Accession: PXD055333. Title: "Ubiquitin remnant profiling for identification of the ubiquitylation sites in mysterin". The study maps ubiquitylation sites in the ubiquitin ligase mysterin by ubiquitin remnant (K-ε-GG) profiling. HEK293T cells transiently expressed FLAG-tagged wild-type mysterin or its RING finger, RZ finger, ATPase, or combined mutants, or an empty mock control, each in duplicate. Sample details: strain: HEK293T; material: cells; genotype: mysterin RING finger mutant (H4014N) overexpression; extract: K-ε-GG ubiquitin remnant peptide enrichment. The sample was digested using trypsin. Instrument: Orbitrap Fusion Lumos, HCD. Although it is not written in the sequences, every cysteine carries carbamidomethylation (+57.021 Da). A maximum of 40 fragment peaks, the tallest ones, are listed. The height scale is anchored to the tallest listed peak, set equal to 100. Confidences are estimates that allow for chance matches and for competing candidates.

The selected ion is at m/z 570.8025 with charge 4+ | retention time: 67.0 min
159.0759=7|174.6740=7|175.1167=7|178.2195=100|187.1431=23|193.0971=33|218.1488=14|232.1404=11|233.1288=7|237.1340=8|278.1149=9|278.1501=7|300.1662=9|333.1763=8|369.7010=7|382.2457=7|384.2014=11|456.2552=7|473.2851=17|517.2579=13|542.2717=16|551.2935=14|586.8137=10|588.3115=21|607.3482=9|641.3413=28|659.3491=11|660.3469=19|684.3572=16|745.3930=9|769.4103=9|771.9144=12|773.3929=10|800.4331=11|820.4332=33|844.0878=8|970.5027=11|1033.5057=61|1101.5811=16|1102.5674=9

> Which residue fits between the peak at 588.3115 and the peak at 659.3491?
The match is alanine (A): gap 71.0376, residue mass 71.0371.

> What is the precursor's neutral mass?
The expression (m/z − 1.00728) × 4 evaluates to 2279.181 Da.

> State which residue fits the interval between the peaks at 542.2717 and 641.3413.
A difference of 99.0696 is observed; it matches valine (V), residue mass 99.0684.

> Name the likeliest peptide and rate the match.
SAFVHVPPLGK[GG]PYNADQLGR
Certainty: almost certain

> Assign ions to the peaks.
y1+ at 175.1167, y2+ at 232.1404, y4+ at 473.2851, y5+ at 588.3115, y6+ at 659.3491, y7+ at 773.3929, y9+ at 1033.5057, y9++ at 517.2579, y13++ at 771.9144, y14++ at 820.4332, b2+ at 159.0759, b5+ at 542.2717, b6+ at 641.3413, b7++ at 369.7010, y4-NH3+ at 456.2552, b13-H2O++ at 745.3930, a3+ at 278.1501, int. VH at 237.1340, int. YN at 278.1149, int. GK[GG] at 300.1662, int. FVH at 384.2014

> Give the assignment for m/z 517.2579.
m/z 517.2579 is y9++: the last 9 residues (PYNADQLGR), charge 2+.